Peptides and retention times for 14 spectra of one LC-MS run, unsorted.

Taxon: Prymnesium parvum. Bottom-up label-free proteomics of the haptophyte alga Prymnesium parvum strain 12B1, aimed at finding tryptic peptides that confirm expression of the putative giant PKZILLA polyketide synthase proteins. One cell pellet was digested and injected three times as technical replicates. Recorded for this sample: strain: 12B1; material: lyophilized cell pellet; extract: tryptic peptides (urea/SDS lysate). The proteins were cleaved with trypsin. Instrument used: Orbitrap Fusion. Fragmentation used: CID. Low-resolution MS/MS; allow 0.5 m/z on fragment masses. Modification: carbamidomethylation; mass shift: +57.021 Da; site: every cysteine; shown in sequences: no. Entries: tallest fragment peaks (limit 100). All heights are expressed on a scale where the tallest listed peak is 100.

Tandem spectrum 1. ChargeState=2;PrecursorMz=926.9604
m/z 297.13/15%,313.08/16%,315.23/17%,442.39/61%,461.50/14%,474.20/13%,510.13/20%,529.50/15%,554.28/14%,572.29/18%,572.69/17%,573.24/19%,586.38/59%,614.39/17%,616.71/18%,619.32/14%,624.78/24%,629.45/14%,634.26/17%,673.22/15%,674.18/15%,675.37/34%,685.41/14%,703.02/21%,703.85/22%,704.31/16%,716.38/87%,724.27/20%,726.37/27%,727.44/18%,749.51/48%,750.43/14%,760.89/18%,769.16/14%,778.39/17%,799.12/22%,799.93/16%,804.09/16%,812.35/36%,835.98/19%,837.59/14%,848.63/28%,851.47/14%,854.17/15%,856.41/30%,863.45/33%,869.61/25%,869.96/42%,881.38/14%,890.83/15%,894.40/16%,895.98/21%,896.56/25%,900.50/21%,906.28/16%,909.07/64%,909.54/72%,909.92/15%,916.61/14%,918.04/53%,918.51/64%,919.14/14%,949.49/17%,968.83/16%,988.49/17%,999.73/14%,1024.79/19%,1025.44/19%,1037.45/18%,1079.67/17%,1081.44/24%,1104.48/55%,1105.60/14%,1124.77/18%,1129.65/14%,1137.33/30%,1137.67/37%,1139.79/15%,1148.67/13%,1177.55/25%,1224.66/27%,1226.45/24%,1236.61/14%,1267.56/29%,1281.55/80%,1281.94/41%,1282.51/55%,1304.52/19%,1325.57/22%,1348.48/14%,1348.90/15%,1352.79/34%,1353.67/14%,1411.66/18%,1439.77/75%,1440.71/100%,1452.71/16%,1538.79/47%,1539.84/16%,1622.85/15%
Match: KADVSAGSGMTVYGSPLGR (prob. 0.99)
Fragment annotation:
ion	m/z
b3-H2O	297.13
b3	315.23
y4	442.39
y5	529.50
b6-H2O	554.28
b6	572.29
y6	586.38
b7	629.45
b8	716.38
y7	749.51
y7 iso1	750.43
y8	848.63
precursor-H2O^2	918.04
y9	949.49
b11-NH3	988.49
b12	1104.48
b12 iso1	1105.60
y11	1137.67
y12	1224.66
b13	1267.56
y13	1281.55
y14	1352.79
y14 iso1	1353.67
b15	1411.66
y15	1439.77
y16	1538.79
y16 iso1	1539.84
RT: 65.0 min

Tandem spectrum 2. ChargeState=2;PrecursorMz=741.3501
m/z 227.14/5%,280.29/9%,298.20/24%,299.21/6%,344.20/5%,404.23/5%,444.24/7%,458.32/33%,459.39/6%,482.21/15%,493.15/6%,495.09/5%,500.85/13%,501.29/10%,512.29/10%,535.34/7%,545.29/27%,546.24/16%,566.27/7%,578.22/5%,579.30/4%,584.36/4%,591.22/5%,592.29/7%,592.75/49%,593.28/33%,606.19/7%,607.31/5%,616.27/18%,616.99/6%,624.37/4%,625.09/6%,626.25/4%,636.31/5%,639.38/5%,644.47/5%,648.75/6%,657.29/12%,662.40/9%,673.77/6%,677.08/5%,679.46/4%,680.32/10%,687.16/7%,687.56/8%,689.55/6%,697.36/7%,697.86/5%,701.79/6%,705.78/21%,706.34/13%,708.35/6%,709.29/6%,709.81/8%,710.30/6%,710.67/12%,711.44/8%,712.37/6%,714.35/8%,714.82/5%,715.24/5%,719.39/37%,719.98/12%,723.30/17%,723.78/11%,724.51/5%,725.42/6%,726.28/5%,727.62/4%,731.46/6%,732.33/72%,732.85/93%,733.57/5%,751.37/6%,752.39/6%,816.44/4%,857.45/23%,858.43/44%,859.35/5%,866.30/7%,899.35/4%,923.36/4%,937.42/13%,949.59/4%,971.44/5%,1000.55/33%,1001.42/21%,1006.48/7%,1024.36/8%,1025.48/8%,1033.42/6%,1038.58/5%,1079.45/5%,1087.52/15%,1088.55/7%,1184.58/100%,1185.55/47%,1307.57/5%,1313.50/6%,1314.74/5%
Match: APEPSPSEAASPWR (prob. 0.99)
Fragment annotation:
ion	m/z
b3	298.20
y2-NH3	344.20
y3	458.32
y3 iso1	459.39
b5	482.21
y9^2	500.85
y4	545.29
b6	579.30
y11^2	592.75
y5	616.27
y12^2	657.29
y6	687.56
y13^2	705.78
precursor-H2O^2	732.85
y7	816.44
b9	866.30
b10	937.42
y9	1000.55
y9 iso1	1001.42
b11-H2O	1006.48
y10	1087.52
y10 iso1	1088.55
y11	1184.58
y11 iso1	1185.55
b13	1307.57
RT: 60.6 min

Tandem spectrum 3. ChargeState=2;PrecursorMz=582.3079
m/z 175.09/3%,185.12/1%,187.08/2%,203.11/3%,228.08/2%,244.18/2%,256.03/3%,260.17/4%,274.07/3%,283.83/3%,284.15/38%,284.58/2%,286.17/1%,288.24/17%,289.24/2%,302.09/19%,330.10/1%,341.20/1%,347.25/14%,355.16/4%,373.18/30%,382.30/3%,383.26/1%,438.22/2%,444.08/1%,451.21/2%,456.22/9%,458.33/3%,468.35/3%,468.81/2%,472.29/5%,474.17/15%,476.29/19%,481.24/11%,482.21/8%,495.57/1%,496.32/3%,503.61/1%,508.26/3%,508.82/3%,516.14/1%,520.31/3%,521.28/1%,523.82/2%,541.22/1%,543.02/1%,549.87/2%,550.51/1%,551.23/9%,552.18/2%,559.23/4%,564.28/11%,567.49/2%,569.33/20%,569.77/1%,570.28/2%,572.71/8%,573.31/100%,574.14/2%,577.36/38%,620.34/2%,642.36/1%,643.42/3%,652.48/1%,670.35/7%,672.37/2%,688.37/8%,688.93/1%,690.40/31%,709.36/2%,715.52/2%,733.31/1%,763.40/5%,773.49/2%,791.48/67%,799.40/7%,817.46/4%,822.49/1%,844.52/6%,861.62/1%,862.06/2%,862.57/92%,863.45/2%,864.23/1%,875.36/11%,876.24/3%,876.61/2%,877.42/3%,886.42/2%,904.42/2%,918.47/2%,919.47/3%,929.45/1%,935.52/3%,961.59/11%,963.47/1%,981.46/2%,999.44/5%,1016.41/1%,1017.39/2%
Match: DSVATLTESLK (prob. 0.99)
Fragment annotation:
ion	m/z
a2	175.09
b2	203.11
y2	260.17
a3	274.07
b3-H2O	284.15
b3	302.09
y3	347.25
b4-H2O	355.16
b4	373.18
b5-H2O	456.22
y4-H2O	458.33
b5	474.17
y4	476.29
y9^2	481.24
b6-H2O	569.33
precursor-H2O^2	573.31
y5	577.36
b7-H2O	670.35
b7	688.37
y6	690.40
y7	791.48
b8-H2O	799.40
b8	817.46
y8-H2O	844.52
y8	862.57
y8 iso1	863.45
y9	961.59
b10-H2O	999.44
b10	1017.39
RT: 76.7 min

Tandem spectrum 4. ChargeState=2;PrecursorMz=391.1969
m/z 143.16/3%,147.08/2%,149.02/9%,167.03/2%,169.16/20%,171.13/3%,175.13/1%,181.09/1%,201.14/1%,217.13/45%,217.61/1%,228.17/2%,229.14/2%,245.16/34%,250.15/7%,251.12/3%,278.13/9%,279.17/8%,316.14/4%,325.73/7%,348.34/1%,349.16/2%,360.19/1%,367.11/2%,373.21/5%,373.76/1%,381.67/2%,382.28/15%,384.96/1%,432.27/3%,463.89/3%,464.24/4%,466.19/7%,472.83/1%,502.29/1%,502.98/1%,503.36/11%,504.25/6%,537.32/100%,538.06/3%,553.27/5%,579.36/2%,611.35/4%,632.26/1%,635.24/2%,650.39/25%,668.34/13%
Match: IMAGFDK (prob. 0.98)
Fragment annotation:
ion	m/z
a2	217.13
b2	245.16
b3	316.14
b4	373.21
precursor-H2O^2	382.28
y4	466.19
y5	537.32
b6	635.24
y6-H2O	650.39
y6	668.34
RT: 40.9 min

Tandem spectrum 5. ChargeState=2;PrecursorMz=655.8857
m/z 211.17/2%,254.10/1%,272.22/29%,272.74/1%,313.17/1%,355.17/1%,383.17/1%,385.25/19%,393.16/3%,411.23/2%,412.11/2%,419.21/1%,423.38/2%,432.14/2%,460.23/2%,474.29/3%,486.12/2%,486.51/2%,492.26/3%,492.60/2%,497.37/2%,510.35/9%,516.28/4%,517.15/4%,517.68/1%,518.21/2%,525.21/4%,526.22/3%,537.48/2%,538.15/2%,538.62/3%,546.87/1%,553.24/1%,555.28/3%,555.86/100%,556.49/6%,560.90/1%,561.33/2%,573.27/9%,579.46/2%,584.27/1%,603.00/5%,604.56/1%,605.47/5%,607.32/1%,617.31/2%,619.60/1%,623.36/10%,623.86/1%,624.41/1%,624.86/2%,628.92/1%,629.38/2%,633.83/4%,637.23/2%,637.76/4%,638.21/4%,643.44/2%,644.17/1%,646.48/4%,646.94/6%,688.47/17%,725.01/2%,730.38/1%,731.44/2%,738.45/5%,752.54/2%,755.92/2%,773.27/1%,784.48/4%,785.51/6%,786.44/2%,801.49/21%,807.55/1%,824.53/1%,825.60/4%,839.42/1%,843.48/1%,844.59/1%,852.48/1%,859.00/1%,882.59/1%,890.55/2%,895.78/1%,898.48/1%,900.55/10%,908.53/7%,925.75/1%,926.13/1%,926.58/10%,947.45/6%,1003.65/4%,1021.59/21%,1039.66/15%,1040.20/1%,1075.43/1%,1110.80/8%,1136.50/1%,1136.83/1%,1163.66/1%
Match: SLPIVLDSTLPR (prob. 0.99)
Fragment annotation:
ion	m/z
y2	272.22
y3	385.25
b4	411.23
b5-H2O	492.26
b5	510.35
y5-H2O	555.28
y10^2	555.86
y5	573.27
b6-H2O	605.47
b6	623.36
precursor-H2O^2	646.94
y6	688.47
b7	738.45
y7-NH3	784.48
y7	801.49
b8	825.60
y8	900.55
b9-H2O	908.53
b9	926.58
b10-H2O	1021.59
b10	1039.66
y10	1110.80
RT: 93.2 min

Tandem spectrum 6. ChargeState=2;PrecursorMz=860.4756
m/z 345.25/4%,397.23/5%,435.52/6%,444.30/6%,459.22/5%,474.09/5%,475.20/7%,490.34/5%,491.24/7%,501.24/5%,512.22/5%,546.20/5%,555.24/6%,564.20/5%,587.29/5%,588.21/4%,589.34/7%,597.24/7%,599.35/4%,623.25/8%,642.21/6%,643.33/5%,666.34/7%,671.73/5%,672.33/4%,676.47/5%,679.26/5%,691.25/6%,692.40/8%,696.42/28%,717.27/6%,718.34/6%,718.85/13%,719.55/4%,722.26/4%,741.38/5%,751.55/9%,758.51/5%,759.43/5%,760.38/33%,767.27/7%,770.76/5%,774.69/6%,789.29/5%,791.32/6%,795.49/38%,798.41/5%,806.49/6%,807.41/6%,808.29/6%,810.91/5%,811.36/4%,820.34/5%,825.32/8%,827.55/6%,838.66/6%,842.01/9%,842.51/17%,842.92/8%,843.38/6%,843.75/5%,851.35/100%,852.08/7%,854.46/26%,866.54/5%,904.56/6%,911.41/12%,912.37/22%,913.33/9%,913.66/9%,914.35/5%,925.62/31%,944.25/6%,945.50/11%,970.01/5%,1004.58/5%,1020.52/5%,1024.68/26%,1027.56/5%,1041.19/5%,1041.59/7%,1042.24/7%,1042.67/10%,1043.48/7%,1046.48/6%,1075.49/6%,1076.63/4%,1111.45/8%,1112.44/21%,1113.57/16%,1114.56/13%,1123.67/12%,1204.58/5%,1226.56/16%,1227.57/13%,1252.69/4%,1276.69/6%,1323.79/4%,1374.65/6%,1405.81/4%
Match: AEPVAEVVAPTLVEPAK (prob. 0.99)
Fragment annotation:
ion	m/z
b4	397.23
y4	444.30
b6	597.24
b7	696.42
y15-H2O^2	751.55
y15^2	760.38
b8	795.49
precursor-H2O^2	851.35
y8	854.46
b9	866.54
y9	925.62
b10-H2O	945.50
y10	1024.68
y11	1123.67
y12	1252.69
b13	1276.69
y13	1323.79
RT: 84.4 min

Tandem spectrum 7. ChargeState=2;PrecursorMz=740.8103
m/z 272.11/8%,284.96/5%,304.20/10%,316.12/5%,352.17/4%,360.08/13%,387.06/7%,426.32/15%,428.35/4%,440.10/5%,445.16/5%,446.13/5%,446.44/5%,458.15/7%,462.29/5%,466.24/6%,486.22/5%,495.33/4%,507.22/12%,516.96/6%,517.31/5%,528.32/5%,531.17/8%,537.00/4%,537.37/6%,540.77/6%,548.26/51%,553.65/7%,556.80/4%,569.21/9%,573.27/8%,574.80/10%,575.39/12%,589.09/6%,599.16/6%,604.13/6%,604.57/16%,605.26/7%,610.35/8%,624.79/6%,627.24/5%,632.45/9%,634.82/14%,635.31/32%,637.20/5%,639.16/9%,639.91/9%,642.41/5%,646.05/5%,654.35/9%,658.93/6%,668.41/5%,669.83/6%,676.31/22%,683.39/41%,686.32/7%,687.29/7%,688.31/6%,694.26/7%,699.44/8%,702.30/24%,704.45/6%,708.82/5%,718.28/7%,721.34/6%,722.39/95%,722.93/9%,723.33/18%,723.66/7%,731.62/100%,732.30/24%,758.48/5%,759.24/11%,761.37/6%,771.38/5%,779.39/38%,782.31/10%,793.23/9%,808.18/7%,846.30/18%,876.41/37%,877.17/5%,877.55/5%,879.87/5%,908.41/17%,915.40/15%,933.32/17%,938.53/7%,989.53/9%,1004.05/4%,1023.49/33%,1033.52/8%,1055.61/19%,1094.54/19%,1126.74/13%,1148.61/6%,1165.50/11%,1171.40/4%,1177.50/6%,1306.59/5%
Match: ADEAADEGSSPFER (prob. 0.99)
Fragment annotation:
ion	m/z
y2	304.20
b3	316.12
b4	387.06
b5-H2O	440.10
b5	458.15
y4	548.26
b6	573.27
y5	635.31
b7	702.30
y6	722.39
precursor-H2O^2	731.62
b8	759.24
y7-H2O	761.37
y7	779.39
b9	846.30
y8	908.41
b10-H2O	915.40
b10	933.32
y9	1023.49
y10	1094.54
y11	1165.50
b12	1177.50
b13	1306.59
RT: 46.6 min

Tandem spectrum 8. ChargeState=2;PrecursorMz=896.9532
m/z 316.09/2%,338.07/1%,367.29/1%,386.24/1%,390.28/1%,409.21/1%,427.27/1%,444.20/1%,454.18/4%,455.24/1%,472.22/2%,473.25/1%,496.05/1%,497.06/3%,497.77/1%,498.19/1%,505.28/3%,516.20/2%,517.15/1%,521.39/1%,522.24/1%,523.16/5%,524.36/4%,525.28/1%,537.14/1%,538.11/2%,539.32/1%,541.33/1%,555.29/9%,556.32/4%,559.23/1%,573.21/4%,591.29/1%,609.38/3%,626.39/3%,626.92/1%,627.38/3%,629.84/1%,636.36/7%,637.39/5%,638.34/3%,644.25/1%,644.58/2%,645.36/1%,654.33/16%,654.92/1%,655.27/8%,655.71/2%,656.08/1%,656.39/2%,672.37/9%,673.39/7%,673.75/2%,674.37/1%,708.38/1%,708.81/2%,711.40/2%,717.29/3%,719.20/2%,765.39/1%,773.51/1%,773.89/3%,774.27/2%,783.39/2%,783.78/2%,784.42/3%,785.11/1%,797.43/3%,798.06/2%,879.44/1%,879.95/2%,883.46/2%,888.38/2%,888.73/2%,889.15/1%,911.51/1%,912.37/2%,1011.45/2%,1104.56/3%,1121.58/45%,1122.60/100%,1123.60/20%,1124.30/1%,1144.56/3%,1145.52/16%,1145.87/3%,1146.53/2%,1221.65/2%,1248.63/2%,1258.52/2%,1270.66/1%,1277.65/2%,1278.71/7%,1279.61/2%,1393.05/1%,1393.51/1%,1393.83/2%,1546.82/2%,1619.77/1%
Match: SISLDGVPLQEGTGYTR (prob. 0.99)
Fragment annotation:
ion	m/z
b5	516.20
b6-H2O	555.29
b6-H2O iso1	556.32
b6	573.21
y6-H2O	636.36
y6 or b7-H2O	654.33
b7	672.37
y7	783.39
y10-NH3	1104.56
y10	1121.58
b11-NH3	1122.60
b11-NH3 iso1	1123.60
RT: 86.9 min

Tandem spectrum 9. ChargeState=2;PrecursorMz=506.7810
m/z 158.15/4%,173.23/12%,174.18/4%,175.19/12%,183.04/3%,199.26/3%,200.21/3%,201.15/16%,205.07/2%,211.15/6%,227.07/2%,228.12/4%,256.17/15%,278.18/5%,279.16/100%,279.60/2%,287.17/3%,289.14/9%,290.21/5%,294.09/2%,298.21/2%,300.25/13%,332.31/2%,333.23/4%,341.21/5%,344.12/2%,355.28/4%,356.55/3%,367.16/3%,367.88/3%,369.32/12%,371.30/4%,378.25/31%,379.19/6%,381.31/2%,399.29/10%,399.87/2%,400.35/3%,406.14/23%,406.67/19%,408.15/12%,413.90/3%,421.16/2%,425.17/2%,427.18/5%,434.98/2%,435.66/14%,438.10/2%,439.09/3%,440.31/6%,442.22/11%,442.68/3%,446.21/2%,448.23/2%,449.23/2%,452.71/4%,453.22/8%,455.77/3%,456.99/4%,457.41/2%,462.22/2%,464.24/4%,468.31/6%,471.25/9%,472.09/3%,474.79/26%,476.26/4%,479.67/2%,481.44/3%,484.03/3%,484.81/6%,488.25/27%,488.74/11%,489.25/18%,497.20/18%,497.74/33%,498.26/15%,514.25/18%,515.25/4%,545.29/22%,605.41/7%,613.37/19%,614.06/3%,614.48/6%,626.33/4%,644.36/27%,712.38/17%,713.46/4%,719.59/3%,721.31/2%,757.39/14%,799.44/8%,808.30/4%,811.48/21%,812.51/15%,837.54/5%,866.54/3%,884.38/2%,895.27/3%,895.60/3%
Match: AALLVHNM(ox)K (prob. 0.99)
Fragment annotation:
ion	m/z
a3	228.12
b3	256.17
y2	294.09
b4	369.32
y3	408.15
b5	468.31
y8^2	471.25
precursor-H2O^2	497.74
y4	545.29
b6	605.41
y5	644.36
y6	757.39
b8	866.54
RT: 16.1 min

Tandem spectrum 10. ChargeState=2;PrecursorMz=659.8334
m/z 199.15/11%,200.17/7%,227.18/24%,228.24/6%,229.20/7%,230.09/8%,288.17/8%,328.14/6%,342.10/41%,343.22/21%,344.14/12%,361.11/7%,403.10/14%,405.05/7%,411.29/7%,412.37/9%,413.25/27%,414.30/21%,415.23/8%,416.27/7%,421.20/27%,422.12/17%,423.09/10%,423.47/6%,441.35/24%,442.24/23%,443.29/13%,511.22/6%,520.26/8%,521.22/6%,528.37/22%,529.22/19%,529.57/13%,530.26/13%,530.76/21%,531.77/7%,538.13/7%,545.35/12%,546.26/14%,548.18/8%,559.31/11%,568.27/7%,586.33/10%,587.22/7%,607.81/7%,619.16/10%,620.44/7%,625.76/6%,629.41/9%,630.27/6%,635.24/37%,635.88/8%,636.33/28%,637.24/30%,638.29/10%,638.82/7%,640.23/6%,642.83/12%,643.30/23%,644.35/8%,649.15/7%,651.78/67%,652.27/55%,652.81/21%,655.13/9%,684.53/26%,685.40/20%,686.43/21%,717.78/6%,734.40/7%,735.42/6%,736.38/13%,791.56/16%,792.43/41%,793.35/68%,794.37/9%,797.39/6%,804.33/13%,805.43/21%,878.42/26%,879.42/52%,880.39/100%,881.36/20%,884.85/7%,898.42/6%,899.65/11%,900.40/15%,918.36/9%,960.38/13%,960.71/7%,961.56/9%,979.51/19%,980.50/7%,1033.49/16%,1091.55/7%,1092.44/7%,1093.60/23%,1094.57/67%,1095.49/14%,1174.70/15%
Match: LLDVSGVDVNCK (prob. 0.99)
Fragment annotation:
ion	m/z
a2	199.15
b2	227.18
b3	342.10
y3-H2O	403.10
a4	413.25
y3	421.20
b4	441.35
y4	520.26
b5	528.37
y5	635.24
precursor-NH3^2	651.78
b7	684.53
y6	734.40
y7	791.56
y8	878.42
b9-H2O	880.39
b9-H2O iso1	881.36
b9	898.42
y10	1092.44
RT: 69.0 min

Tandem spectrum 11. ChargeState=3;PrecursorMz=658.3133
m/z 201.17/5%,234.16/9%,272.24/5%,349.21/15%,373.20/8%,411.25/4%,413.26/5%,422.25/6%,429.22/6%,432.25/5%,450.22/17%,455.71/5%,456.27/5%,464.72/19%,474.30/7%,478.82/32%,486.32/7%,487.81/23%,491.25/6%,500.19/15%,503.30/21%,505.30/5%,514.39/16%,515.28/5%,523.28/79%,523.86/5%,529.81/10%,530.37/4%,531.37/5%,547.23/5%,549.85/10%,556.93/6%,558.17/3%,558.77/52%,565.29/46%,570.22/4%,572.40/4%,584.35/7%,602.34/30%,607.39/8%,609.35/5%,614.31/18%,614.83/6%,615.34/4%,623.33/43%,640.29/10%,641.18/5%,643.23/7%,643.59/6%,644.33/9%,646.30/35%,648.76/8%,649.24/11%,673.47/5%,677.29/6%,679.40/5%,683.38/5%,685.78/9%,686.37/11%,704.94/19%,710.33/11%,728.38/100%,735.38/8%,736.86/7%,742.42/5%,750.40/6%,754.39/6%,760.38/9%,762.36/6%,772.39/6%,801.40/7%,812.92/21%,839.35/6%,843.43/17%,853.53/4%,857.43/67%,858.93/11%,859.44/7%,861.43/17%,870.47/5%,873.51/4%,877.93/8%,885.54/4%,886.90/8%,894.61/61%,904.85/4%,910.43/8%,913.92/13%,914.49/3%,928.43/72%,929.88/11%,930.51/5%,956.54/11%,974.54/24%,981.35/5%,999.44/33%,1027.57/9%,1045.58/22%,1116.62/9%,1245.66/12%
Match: LSATTQGTTLAAEYDTDSK (prob. 0.99)
Fragment annotation:
ion	m/z
b2	201.17
y2	234.16
b3	272.24
y3	349.21
b4	373.20
y7^2	429.22
y4-H2O	432.25
y4	450.22
b5-H2O	456.27
y8^2	464.72
b5	474.30
b10-H2O^2	478.82
b10^2	487.81
y9^2	500.19
b11-H2O^2	514.39
b11^2	523.28
y5-H2O	547.23
b12-H2O^2	549.85
y10^2	556.93
b12^2	558.77
y5	565.29
b6-H2O	584.35
b6	602.34
y11^2	607.39
b13-H2O^2	614.31
b13^2	623.33
y13^2	686.37
b14^2	704.94
y6-H2O	710.33
y6	728.38
b8-H2O	742.42
y14^2	750.40
b8	760.38
b15^2	762.36
b16^2	812.92
y7-H2O	839.35
b9-H2O	843.43
y7	857.43
b9	861.43
b17^2	870.47
y17^2	886.90
y8-H2O	910.43
b18^2	913.92
y8	928.43
y18^2	930.51
b10-H2O	956.54
b10	974.54
y9	999.44
b11-H2O	1027.57
b11	1045.58
b12	1116.62
b13	1245.66
RT: 67.9 min

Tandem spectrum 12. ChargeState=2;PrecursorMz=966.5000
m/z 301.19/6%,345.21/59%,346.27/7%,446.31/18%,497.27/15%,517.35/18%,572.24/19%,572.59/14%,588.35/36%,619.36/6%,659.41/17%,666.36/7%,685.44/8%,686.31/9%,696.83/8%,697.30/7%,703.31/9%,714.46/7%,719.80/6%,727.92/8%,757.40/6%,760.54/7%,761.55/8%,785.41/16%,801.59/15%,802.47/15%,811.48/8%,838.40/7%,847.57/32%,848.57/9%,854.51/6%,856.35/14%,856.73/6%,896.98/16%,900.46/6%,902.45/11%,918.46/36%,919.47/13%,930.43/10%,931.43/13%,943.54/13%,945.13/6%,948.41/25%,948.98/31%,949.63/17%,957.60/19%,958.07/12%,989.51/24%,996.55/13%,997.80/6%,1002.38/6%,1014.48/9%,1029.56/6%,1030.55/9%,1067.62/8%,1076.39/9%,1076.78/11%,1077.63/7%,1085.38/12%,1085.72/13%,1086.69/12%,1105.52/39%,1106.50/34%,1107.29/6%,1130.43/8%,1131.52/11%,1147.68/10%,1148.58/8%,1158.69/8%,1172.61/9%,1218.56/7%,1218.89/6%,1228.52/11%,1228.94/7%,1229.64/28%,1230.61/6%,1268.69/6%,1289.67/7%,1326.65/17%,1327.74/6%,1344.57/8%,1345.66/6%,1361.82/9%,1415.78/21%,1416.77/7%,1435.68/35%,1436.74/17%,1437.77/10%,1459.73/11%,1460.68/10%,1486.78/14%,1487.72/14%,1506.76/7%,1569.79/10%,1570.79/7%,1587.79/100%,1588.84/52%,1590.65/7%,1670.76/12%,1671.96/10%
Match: AAATSAAVAAASAASTAAATTPK (prob. 0.98)
Fragment annotation:
ion	m/z
y3	345.21
y4	446.31
y5	517.35
y6	588.35
y7	659.41
b9	714.46
a10	757.40
y8	760.54
b10	785.41
b11-H2O	838.40
y9	847.57
y9 iso1	848.57
b11	856.35
y10-H2O	900.46
y10	918.46
y10 iso1	919.47
b12	943.54
precursor-H2O^2	957.60
y11	989.51
b13-H2O	996.55
b13	1014.48
b14-H2O	1067.62
y13	1147.68
y13 iso1	1148.58
b15	1172.61
y14	1218.56
y15	1289.67
b17-H2O	1326.65
b17-H2O iso1	1327.74
b17	1344.57
b17 iso1	1345.66
b18	1415.78
b18 iso1	1416.77
y17	1459.73
y17 iso1	1460.68
b19	1486.78
b19 iso1	1487.72
b20-H2O	1569.79
b20	1587.79
b20 iso1	1588.84
b21-H2O	1670.76
RT: 79.7 min

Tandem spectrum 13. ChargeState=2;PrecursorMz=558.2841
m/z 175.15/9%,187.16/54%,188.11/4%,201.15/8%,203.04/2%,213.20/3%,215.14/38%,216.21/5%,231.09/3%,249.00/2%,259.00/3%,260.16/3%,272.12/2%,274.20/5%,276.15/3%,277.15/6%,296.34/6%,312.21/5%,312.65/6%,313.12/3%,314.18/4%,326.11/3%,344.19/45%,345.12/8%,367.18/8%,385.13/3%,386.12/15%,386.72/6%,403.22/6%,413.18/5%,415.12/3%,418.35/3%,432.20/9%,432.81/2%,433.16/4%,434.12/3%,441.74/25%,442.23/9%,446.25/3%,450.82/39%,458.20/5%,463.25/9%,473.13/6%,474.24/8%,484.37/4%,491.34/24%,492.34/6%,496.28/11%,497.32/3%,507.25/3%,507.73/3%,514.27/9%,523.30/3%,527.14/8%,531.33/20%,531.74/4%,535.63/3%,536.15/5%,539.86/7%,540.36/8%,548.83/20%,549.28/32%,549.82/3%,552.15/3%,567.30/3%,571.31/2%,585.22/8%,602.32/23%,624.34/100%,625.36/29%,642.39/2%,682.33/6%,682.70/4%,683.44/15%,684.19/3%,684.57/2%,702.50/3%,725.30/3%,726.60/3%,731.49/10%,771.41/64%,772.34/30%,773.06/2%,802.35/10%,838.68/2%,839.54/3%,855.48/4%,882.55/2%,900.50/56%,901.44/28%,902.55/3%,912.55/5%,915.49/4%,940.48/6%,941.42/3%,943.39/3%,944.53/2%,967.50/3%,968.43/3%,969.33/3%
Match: EALAEAGAEVR (prob. 0.99)
Fragment annotation:
ion	m/z
y1	175.15
b2	201.15
y2	274.20
b3	314.18
b4-H2O	367.18
y3	403.22
y4	474.24
b5-H2O	496.28
b5-H2O iso1	497.32
b5	514.27
y5	531.33
precursor-H2O^2	549.28
b6-H2O	567.30
y6	602.32
b7-H2O	624.34
b7-H2O iso1	625.36
b7	642.39
y7	731.49
y8	802.35
y9	915.49
RT: 42.7 min

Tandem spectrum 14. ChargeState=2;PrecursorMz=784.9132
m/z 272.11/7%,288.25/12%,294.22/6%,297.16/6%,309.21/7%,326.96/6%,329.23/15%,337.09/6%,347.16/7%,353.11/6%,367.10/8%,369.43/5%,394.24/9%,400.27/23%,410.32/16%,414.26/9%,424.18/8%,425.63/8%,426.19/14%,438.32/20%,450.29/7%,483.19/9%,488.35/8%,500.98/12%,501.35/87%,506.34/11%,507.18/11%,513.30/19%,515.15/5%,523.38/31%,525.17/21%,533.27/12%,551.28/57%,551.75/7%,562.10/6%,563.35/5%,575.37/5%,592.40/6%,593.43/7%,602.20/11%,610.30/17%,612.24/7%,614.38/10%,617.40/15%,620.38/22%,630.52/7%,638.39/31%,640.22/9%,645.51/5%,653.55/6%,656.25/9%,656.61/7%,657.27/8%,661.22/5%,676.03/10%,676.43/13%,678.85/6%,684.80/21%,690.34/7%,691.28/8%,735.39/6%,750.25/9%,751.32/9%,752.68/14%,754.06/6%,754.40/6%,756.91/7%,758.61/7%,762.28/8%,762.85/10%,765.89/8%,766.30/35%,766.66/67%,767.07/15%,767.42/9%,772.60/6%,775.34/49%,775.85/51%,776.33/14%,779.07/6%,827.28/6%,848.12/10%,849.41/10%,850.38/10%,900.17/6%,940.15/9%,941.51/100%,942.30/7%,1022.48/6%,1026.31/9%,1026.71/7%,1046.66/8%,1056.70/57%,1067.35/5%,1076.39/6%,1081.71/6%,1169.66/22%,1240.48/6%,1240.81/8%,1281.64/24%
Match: AEQAIDPVKEAELR (prob. 0.99)
Fragment annotation:
ion	m/z
y2	288.25
b3	329.23
b4	400.27
y4	488.35
b5	513.30
b6-H2O	610.30
y5	617.40
precursor-H2O^2	775.85
y8	941.51
y9	1056.70
b10	1081.71
y10	1169.66
y11	1240.81
b12	1281.64
RT: 59.9 min